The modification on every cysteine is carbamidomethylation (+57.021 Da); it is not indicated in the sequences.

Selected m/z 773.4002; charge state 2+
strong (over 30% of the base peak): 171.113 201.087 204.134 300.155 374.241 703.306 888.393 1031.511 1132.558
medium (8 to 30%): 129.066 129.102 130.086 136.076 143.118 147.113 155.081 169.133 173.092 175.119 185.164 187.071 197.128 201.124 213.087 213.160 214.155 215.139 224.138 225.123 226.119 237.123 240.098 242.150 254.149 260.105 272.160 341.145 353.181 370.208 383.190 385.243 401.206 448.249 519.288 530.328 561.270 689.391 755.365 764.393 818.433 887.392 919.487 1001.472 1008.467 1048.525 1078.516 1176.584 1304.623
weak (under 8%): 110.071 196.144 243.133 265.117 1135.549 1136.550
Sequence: QLQQETEGLASVSR
Certainty: 99%
Precursor error: +4.1 ppm
Cleavages seen: 9 of 13
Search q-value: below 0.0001
Protein: cGMP-dependent protein kinase (PANT1444_LOCUS20071, A0A7S0I3B5)
Fragment matches: 175.12 [y1]; 214.16 [a2]; 224.14 [b2-18]; 225.12 [b2-17]; 242.15 [b2]; 254.15 [int LAS-18]; 272.16 [int LAS]; 300.16 [int EGL]; 353.18 [b3-17]; 370.21 [b3]; 401.21 [y8-17^2+]; 448.25 [y4]; 519.29 [y5]; 689.39 [y7]; 764.39 [parent-18^2+]; 818.43 [y8]; 919.49 [y9]; 1048.53 [y10]; 1176.58 [y11]

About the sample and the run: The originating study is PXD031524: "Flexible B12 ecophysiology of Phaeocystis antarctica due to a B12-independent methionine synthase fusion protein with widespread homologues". The sample was obtained from Phaeocystis antarctica. Protein cleavage by trypsin. The measurements were made on Q Exactive.